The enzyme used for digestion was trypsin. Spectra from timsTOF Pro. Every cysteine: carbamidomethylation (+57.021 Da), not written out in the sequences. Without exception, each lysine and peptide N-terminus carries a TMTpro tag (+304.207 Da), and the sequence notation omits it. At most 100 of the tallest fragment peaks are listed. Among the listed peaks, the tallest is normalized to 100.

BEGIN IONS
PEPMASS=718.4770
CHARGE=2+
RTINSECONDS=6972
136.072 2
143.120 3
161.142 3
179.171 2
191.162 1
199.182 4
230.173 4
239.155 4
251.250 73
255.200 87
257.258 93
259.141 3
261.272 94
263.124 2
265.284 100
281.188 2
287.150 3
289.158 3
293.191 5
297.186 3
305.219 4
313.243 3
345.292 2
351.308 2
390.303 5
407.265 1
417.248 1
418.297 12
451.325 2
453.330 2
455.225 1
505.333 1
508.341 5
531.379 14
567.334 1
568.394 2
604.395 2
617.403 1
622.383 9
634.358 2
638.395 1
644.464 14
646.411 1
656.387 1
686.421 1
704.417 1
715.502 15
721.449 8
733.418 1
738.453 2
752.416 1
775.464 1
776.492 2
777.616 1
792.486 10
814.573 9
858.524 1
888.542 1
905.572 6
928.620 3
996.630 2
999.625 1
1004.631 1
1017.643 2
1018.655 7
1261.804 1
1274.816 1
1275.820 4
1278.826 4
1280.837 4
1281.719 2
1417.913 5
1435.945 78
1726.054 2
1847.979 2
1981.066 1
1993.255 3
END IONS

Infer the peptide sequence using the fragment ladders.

The precursor sits at m/z 718.4770 with charge 2+, so the neutral mass is 1434.939 Da.

The y ions, taken from the C-terminus, build up from water plus a proton (19.018):
y2 508.341: +489.323 = maybe G + K(+304.21); order not shown
y3 622.383: +114.042 = N
y4 721.449: +99.066 = V
y5 792.486: +71.037 = A
y6 905.572: +113.086 = L/I
y7 1018.655: +113.083 = L/I
From the last y ion up to MH+: 417.29 = L/I with the terminal +304.21

b ions, from the N-terminus, starting at a proton (1.007):
b1 418.297: +417.290 = L/I with the terminal +304.21
b2 531.379: +113.082 = L/I
b3 644.464: +113.085 = L/I
b4 715.502: +71.038 = A
b5 814.573: +99.071 = V
b6 928.620: +114.047 = N
Beyond the last b ion, up to the whole peptide (MH+, less water): 489.32 = maybe G + K(+304.21); order not shown

Result: LLLAVN[489.323 Da], incomplete where a mass is shown. L = Leu or Ile.

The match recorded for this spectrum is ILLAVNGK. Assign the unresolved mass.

489.323 Da is GK(+304.21), whose residues add up to 489.324.
Calculated mass 1434.942 Da; observed 1434.939 Da.

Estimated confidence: probable
Marked peaks:
508.341	y(2)
622.383	y(3)
721.449	y(4)
792.486	y(5)
905.572	y(6)
1018.655	y(7)
418.297	b(1)
531.379	b(2)
644.464	b(3)
715.502	b(4)
814.573	b(5)
928.620	b(6)
704.417	y(4)-NH3
775.464	y(5)-NH3
888.542	y(6)-NH3
390.303	a(1)
1435.945	precursor